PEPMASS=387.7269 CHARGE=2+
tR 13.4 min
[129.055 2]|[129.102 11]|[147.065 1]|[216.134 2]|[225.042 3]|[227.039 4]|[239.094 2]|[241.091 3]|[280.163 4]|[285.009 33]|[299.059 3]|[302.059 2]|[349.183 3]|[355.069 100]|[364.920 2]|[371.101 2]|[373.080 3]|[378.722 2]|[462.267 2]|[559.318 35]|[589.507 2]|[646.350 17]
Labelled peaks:
216.134,b2
280.163,y5++
349.183,y3
378.722,precursor-H2O++
462.267,y4
559.318,y5
646.350,y6
Possible peptides: {"KSPISSR": "98%"}
Elemental formula: C32H59N11O11 | Theoretical neutral mass: 773.4396 Da | Backbone bonds with an ion: 4 of 6 | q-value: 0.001 | From protein: Ribosomal protein L5 (SS50377_19211, V6LLC9) | Protein positions: 246-252 | Species: Spironucleus salmonicida | Precursor neutral mass: 773.439 Da | Order not fixed by the main ion series: S5-R7

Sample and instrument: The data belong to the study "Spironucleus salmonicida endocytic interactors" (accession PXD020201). Organism(s): Spironucleus salmonicida. Recorded for this sample: extract: native anti-HA co-immunoprecipitation eluate. For digestion, trypsin was used. For these measurements the instrument was Orbitrap Fusion Lumos.